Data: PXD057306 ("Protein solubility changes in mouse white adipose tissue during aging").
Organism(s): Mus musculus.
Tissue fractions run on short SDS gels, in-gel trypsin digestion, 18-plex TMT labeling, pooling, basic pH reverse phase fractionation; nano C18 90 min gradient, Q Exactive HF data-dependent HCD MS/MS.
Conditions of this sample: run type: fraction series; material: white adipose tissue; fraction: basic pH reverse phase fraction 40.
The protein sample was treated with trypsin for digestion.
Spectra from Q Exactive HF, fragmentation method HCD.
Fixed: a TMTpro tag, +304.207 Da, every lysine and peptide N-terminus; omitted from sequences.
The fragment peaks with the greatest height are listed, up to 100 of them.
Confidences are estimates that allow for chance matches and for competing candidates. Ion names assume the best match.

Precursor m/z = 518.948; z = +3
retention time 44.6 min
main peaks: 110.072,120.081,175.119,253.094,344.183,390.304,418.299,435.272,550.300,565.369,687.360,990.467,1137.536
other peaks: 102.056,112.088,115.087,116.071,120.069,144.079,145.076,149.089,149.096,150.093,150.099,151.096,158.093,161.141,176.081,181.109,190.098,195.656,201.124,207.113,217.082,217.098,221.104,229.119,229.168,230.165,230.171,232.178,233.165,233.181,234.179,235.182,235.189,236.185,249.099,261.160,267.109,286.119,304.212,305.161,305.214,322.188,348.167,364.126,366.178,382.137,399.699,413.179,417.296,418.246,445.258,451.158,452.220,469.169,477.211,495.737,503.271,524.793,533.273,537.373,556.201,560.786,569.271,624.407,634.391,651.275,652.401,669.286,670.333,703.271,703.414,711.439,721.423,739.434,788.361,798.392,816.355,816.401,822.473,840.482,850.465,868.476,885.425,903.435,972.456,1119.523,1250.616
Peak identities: 175.119 is y1 +R; 322.188 is y2 +F; 435.272 is y3 +I; 550.300 is y4 +D; 687.360 is y5 +H; 344.183 is y5++; 816.401 is y6 +E; 903.435 is y7 +S; 452.220 is y7++; 990.467 is y8 +S; 495.737 is y8++; 1137.536 is y9 +F; 569.271 is y9++; 418.299 is b1 +I; 565.369 is b2 +F; 652.401 is b3 +S; 739.434 is b4 +S; 868.476 is b5 +E; 503.271 is b6++ +H; 560.786 is b7++ +D; 158.093 is y1-NH3; 305.161 is y2-NH3; 418.246 is y3-NH3; 533.273 is y4-NH3; 670.333 is y5-NH3; 798.392 is y6-H2O; 399.699 is y6-H2O++; 885.425 is y7-H2O; 972.456 is y8-H2O; 1119.523 is y9-H2O; 634.391 is b3-H2O; 721.423 is b4-H2O; 850.465 is b5-H2O; 390.304 is a1; 537.373 is a2; 624.407 is a3; 711.439 is a4; 840.482 is a5; 201.124 is internal-DI-CO; 217.082 is internal-SE; 229.119 is internal-DI; 233.165 is internal-IF-CO; 249.099 is internal-EH-H2O; 253.094 is internal-HD; 261.160 is internal-IF; 267.109 is internal-EH; 364.126 is internal-EHD-H2O; 366.178 is internal-HDI; 382.137 is internal-EHD; 469.169 is internal-SEHD; 102.056 is Imm-E; 110.072 is Imm-H; 112.088 is Imm-R-NH3; 120.081 is Imm-F; 305.214 is intact tag
Putative peptide: IFSSEHDIFR
Confidence: firm
Molecular formula: C65[13C]7H108N16[15N]2O20
Explained intensity: 88%
Cleavages seen: 9 of 9
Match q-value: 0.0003
Source protein: Long-chain specific acyl-CoA dehydrogenase, mitochondrial (Acadl, P51174)
Protein positions: 52-61
Organism: Mus musculus
Neutral mass: 1553.822 Da